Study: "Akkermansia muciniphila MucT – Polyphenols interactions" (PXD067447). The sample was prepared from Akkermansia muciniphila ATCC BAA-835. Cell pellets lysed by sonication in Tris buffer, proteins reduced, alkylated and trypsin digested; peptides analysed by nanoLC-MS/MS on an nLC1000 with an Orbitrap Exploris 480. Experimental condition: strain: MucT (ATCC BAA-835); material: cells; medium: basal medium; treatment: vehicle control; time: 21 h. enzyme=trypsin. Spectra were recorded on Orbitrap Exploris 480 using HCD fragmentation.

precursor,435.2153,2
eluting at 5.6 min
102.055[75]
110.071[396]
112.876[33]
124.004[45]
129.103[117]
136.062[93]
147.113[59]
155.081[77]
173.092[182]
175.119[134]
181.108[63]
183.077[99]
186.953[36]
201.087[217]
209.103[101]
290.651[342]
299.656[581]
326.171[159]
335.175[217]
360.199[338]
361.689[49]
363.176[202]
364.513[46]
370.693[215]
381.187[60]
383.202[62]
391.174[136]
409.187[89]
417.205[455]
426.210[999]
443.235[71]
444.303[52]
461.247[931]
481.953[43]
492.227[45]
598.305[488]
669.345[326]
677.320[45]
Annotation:
102.055: a1
110.071: immonium H
173.092: a2
175.119: y1
181.108: int AH-CO
183.077: b2-H2O
201.087: b2
209.103: int AH
290.651: y5-H2O++
299.656: y5++
326.171: y6-H2O++
335.175: y6++
360.199: y3
361.689: y7-H2O++
370.693: y7++
381.187: a4
391.174: b4-H2O
409.187: b4
426.210: precursor-H2O++
443.235: y4-H2O
461.247: y4
598.305: y5
669.345: y6
Likeliest peptide: EAAHTGQR (99%)
Modified residues: none
Calculated monoisotopic mass: 868.4151 Da
Backbone bonds with an ion: 6 of 7
Protein: Oxidoreductase domain protein (Amuc_1216, B2URF6)
Observed mass: 868.416 Da